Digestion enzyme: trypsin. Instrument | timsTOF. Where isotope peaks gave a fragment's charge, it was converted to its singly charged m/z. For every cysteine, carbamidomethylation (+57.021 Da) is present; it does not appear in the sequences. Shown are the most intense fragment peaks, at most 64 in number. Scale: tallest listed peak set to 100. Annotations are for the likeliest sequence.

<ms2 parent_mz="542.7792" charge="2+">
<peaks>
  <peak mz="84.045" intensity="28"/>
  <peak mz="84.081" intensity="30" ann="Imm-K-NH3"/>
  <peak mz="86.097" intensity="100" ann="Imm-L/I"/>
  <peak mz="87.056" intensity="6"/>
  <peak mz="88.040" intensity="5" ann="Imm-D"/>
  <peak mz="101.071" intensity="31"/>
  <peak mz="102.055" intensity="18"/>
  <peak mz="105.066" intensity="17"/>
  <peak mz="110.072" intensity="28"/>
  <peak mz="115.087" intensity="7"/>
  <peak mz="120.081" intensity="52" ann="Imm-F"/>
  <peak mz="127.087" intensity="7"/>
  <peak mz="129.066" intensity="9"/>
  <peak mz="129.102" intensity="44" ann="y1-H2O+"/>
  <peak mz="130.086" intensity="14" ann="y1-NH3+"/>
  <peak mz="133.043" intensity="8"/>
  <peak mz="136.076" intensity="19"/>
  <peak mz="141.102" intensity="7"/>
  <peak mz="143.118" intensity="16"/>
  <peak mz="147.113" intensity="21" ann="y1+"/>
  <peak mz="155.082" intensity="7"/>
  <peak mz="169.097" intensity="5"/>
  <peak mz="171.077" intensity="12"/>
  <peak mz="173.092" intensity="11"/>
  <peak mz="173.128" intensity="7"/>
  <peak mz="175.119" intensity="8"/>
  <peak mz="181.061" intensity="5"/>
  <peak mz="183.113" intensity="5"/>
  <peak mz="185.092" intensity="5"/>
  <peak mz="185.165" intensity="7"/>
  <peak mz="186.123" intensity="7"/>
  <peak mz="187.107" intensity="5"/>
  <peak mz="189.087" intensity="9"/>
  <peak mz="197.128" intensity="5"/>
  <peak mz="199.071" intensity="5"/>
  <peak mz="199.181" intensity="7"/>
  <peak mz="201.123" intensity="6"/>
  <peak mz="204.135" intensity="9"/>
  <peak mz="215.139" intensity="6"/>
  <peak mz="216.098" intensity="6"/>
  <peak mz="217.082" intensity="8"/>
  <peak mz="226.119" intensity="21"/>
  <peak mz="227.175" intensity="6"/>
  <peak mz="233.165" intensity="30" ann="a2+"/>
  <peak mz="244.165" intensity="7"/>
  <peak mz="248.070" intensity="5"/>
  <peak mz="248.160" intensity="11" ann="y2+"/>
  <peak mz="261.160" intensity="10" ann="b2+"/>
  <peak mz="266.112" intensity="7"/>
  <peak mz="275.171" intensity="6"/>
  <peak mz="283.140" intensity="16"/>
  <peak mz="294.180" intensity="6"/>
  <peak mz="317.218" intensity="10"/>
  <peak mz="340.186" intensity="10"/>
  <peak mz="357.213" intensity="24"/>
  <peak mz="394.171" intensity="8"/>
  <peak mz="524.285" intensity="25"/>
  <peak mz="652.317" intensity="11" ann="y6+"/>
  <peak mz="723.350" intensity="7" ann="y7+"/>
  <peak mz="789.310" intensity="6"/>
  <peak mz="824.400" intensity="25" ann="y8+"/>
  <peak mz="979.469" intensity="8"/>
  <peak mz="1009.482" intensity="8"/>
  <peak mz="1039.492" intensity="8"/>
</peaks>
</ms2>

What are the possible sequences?
LFTASTTDTK 0.99

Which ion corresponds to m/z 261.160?
Peak m/z 261.160 -> b2+: the first 2 residues (LF), charge 1+.